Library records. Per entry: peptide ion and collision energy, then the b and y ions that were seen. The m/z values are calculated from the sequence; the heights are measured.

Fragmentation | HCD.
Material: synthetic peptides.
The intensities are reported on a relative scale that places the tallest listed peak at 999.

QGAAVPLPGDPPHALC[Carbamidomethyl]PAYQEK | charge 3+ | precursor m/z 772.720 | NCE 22
147.113 / 4 y1
186.087 / 13 b2
257.124 / 33 b3
328.162 / 60 b4
427.230 / 155 b5
637.367 / 11 b7
705.845 / 242 y12++
735.367 / 7 y6
763.359 / 8 y13++
840.396 / 202 y15++
896.938 / 22 y16++
906.468 / 27 b10
945.464 / 999 y17++
994.999 / 75 y18++
1030.517 / 59 y19++
1066.036 / 17 y20++
1410.683 / 59 y12

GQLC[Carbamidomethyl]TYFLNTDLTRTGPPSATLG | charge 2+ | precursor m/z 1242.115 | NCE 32
186.087 / 700 b2
299.171 / 531 b3
459.202 / 72 b4
560.250 / 82 b5
642.346 / 999 y7
643.341 / 82 y13++
699.367 / 218 y8
723.313 / 117 b6
800.415 / 122 y9
870.381 / 208 b7
956.516 / 563 y10
1057.564 / 552 y11
1170.648 / 455 y12
1285.675 / 376 y13
1386.722 / 544 y14
1500.765 / 761 y15
1613.849 / 425 y16
1760.918 / 118 y17

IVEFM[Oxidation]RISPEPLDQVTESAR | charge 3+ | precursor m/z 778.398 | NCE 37
175.119 / 387 y1
213.160 / 524 b2
333.188 / 253 y3
558.288 / 166 y10++
563.278 / 972 y5
662.347 / 507 y6
790.405 / 835 y7
792.407 / 356 b6
849.444 / 152 y15++
905.432 / 999 y8
992.523 / 324 b8
1018.516 / 270 y9
1061.018 / 165 y18++
1115.569 / 709 y10
1218.619 / 314 b10
1341.664 / 173 y12

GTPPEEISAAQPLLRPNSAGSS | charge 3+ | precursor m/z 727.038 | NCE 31
106.050 / 35 y1
159.076 / 134 b2
193.082 / 61 y2
256.129 / 33 b3
549.799 / 82 y11++
611.267 / 64 b6
619.268 / 34 y7
724.351 / 999 b7
775.369 / 137 y8
882.420 / 41 b9
886.471 / 462 b17++
888.453 / 211 y9
1001.537 / 71 y10
1011.019 / 210 y20++
1098.590 / 767 y11
1226.649 / 39 y12
1297.686 / 35 y13
1368.723 / 34 y14
1455.755 / 74 y15

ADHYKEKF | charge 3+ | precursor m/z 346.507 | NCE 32
166.086 / 999 y1
187.071 / 192 b2
294.181 / 852 y2
324.130 / 692 b3
357.695 / 46 y5++
423.224 / 383 y3
426.224 / 731 y6++
483.738 / 330 y7++
487.194 / 113 b4
551.319 / 416 y4
714.382 / 535 y5

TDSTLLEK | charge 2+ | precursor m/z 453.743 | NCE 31
147.113 / 399 y1
217.082 / 635 b2
276.155 / 226 y2
304.114 / 43 b3
389.239 / 226 y3
502.324 / 186 y4
603.371 / 182 y5
631.330 / 33 b6
690.403 / 999 y6
805.430 / 451 y7

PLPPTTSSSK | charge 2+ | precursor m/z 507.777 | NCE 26
147.113 / 4 y1
211.144 / 198 b2
308.197 / 11 b3
354.182 / 8 y7++
402.709 / 999 y8++
459.251 / 9 y9++
707.357 / 56 y7
804.410 / 469 y8
917.494 / 8 y9

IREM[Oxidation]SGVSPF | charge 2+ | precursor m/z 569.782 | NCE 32
166.086 / 30 y1
263.139 / 999 y2
270.192 / 11 b2
345.666 / 15 b6++
350.171 / 165 y3
395.200 / 8 b7++
399.235 / 7 b3
438.716 / 35 b8++
487.242 / 15 b9++
546.270 / 14 b4
633.302 / 17 b5
690.324 / 60 b6
789.392 / 212 b7
876.424 / 490 b8

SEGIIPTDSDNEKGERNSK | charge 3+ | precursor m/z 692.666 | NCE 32
147.113 / 12 y1
217.082 / 129 b2
274.103 / 256 b3
387.187 / 175 b4
500.271 / 36 b5
504.289 / 27 y4
632.300 / 62 y11++
689.813 / 44 y12++
690.353 / 55 y6
740.337 / 75 y13++
788.864 / 999 y14++
818.448 / 26 y7
845.406 / 300 y15++
930.458 / 95 y17++
1061.533 / 41 y9
1176.560 / 16 y10
1263.592 / 23 y11
1378.619 / 16 y12
1479.667 / 17 y13
1576.720 / 23 y14

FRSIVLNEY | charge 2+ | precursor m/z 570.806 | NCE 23
182.081 / 668 y1
302.184 / 6 b5++
304.177 / 47 b2
311.124 / 221 y2
358.726 / 33 b6++
391.209 / 8 b3
415.748 / 152 b7++
425.167 / 250 y3
480.269 / 585 b8++
504.293 / 221 b4
538.251 / 179 y4
603.361 / 979 b5
637.319 / 51 y5
716.445 / 999 b6
830.488 / 932 b7
837.435 / 9 y7
959.531 / 982 b8

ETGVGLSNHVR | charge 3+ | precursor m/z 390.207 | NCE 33
175.119 / 296 y1
206.127 / 40 y3++
231.098 / 10 b2
263.148 / 44 y4++
274.187 / 170 y2
306.664 / 189 y5++
363.206 / 112 y6++
391.717 / 307 y7++
411.246 / 164 y3
441.251 / 42 y8++
525.289 / 214 y4
612.321 / 999 y5
725.405 / 62 y6
782.427 / 458 y7

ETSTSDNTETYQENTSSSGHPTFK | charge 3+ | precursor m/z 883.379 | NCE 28
147.113 / 70 y1
231.098 / 289 b2
294.181 / 109 y2
318.130 / 99 b3
430.717 / 45 y8++
474.233 / 66 y9++
492.282 / 999 y4
524.757 / 104 y10++
581.778 / 82 y11++
629.341 / 66 y5
646.299 / 111 y12++
686.362 / 113 y6
710.329 / 174 y13++
773.394 / 140 y7
791.860 / 196 y14++
836.327 / 63 b8
842.384 / 342 y15++
860.426 / 281 y8
906.905 / 210 y16++
947.458 / 456 y9
957.429 / 263 y17++
1014.451 / 270 y18++
1048.506 / 253 y10
1071.964 / 357 y19++
1115.480 / 715 y20++
1162.549 / 308 y11
1166.004 / 250 y21++
1209.520 / 409 y22++
1291.591 / 344 y12
1419.650 / 182 y13
1582.713 / 93 y14
1683.761 / 101 y15

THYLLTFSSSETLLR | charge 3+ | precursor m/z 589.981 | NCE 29
175.119 / 315 y1
239.114 / 366 b2
288.203 / 180 y2
401.287 / 203 y3
402.177 / 118 b3
502.335 / 999 y4
515.261 / 220 b4
628.345 / 424 b5
631.377 / 733 y5
718.409 / 884 y6
729.393 / 550 b6
805.441 / 962 y7
876.461 / 286 b7
892.473 / 760 y8
963.493 / 106 b8
1039.542 / 201 y9